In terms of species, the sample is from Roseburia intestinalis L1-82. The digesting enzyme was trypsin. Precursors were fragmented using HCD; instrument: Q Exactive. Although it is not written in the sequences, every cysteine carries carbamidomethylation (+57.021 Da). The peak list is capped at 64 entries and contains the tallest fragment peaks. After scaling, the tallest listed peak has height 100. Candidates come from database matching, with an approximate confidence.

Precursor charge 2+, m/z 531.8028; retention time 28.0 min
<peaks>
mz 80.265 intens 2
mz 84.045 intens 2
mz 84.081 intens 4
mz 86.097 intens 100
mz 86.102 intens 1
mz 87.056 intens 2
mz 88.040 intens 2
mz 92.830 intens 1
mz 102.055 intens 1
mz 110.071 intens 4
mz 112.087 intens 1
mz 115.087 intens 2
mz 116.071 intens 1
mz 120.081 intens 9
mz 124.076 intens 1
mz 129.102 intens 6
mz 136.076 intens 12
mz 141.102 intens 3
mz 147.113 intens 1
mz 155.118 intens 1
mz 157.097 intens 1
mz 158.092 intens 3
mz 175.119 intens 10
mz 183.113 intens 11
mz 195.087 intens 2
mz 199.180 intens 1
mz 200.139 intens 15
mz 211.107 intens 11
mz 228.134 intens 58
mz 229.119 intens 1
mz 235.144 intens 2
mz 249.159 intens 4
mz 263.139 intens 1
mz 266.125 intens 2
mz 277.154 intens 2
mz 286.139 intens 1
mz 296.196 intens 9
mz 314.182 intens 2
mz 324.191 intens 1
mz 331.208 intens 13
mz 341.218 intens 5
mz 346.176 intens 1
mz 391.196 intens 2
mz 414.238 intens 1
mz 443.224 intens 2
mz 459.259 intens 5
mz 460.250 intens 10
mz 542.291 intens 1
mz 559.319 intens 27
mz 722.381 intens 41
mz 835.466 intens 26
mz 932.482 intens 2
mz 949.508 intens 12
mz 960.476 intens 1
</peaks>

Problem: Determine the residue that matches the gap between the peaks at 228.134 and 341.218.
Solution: A difference of 113.084 is observed; it matches leucine or isoleucine (L/I), residue mass 113.084.

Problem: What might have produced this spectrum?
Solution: INIYVEGVR (almost certain)

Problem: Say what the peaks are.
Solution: immonium E-H2O at 84.045 | immonium L/I at 86.097 | immonium N at 87.056 | immonium E at 102.055 | immonium R-NH3 at 112.087 | int. GV-CO at 129.102 | immonium Y at 136.076 | int. GV at 157.097 | y1-NH3 at 158.092 | y1 at 175.119 | a2 at 200.139 | b2-NH3 at 211.107 | b2 at 228.134 | int. VE at 229.119 | int. YV-CO at 235.144 | int. IY-CO at 249.159 | int. YV at 263.139 | int. IY at 277.154 | int. VEG at 286.139 | y3-NH3 at 314.182 | b3-NH3 at 324.191 | y3 at 331.208 | b3 at 341.218 | int. NIY at 391.196 | y4-NH3 at 443.224 | y4 at 460.250 | y5-NH3 at 542.291 | y5 at 559.319 | y6 at 722.381 | y7 at 835.466 | y8-NH3 at 932.482 | y8 at 949.508

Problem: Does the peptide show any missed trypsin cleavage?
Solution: Missed cleavages: none.

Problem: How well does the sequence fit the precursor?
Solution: The calculated m/z is 531.8007, so the error is +3.9 ppm.

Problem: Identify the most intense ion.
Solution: m/z 86.097, ion immonium L/I, the immonium ion of leucine or isoleucine.

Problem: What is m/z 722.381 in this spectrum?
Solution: The peak at m/z 722.381 belongs to y6, i.e. the last 6 residues (YVEGVR), charge 1+.